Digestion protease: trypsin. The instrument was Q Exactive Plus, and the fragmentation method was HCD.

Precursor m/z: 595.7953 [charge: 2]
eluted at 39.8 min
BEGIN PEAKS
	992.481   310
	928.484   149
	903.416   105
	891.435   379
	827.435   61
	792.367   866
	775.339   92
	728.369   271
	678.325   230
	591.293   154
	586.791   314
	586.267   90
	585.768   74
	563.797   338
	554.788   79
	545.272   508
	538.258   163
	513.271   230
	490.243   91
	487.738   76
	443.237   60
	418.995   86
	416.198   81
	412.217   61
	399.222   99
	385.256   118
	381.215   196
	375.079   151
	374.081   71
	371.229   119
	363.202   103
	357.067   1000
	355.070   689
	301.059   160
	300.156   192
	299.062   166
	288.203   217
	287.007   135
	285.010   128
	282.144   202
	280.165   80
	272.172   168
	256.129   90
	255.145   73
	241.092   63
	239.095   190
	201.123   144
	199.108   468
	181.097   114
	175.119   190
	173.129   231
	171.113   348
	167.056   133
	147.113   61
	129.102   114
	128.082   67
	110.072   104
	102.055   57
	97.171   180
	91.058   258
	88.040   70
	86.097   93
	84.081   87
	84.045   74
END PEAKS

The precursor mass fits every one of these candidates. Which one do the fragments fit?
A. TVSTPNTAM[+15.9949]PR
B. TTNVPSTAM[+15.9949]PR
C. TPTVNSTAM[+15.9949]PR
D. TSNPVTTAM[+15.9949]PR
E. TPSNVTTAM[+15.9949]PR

C, peptide TPTVNSTAM[+15.9949]PR.

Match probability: 99%
Ion assignments: 792.367 is y(7)+, 545.272 is y(10)++, 199.108 is b(2)+, 891.435 is y(8)+, 171.113 is a(2)+, 563.797 is precursor-CH4SO++, 586.791 is precursor-H2O++, 992.481 is y(9)+, 728.369 is y(7)-CH4SO+, 173.129 is int. TV-CO, 678.325 is y(6)+, 513.271 is b(5)+, 282.144 is b(3)-H2O+, 381.215 is b(4)-H2O+, 300.156 is b(3)+, 175.119 is y(1)+, 272.172 is y(2)+, 591.293 is y(5)+, 928.484 is y(9)-CH4SO+, 201.123 is int. TV, 371.229 is a(4)+, 181.097 is b(2)-H2O+, 399.222 is b(4)+, 775.339 is y(7)-NH3+, 490.243 is y(4)+, 487.738 is y(9)-H2O++, 255.145 is y(2)-NH3+, 827.435 is y(8)-CH4SO+, 412.217 is int. PTVN